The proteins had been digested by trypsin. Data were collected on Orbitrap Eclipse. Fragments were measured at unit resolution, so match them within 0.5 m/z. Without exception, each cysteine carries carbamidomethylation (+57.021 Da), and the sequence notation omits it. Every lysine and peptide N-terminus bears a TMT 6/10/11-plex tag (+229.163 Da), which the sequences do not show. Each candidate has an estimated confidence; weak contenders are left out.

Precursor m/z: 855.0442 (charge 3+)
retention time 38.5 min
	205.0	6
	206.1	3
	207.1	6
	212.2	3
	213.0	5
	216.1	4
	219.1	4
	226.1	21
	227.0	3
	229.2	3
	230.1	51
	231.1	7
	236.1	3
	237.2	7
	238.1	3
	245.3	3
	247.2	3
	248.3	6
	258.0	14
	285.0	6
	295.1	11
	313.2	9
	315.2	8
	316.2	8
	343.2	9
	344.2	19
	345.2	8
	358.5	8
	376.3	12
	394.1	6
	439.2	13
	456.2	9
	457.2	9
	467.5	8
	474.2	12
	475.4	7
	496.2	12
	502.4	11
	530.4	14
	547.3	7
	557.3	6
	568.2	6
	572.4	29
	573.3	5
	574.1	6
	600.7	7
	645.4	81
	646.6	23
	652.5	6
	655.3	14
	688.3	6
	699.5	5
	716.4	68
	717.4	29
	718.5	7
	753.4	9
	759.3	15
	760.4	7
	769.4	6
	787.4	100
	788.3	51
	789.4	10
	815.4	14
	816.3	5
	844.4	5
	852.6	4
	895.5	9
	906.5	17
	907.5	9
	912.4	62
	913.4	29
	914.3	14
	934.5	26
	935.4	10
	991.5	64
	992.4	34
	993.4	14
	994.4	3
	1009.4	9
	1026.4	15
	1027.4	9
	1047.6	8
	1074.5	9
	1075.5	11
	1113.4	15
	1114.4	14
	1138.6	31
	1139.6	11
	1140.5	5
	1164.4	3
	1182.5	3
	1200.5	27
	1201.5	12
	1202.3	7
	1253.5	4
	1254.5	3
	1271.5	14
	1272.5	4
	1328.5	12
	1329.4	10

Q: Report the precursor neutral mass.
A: Multiplying (m/z − 1.00728) by 3 gives a neutral mass of 2562.111 Da.

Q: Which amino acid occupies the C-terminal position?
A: Arginine, R.

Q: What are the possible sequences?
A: {"NWDAAFGM[+15.9949]PGASSNPCSETYR": "high, 99%"}

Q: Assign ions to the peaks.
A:
316.2  a1
344.2  b1
439.2  y3
502.4  a2
557.3  y9++
568.2  y4
600.7  y10++
645.4  b3
646.6  b3 iso1
655.3  y5
688.3  a4
716.4  b4
717.4  b4 iso1
787.4  b5
788.3  b5 iso1
815.4  y6
816.3  y6 iso1
906.5  a6
912.4  y7
913.4  y7 iso1
934.5  b6
935.4  b6 iso1
991.5  b7
992.4  b7 iso1
1009.4  y8-NH3
1026.4  y8
1027.4  y8 iso1
1113.4  y9 or b19++
1138.6  b8
1139.6  b8 iso1
1182.5  y10-H2O
1200.5  y10
1201.5  y10 iso1
1253.5  y11-H2O
1271.5  y11
1272.5  y11 iso1
1328.5  y12
1329.4  y12 iso1

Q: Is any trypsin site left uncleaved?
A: No.

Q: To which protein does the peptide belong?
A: Carboxypeptidase A1 (Cpa1, Q7TPZ8), residues 256 to 276.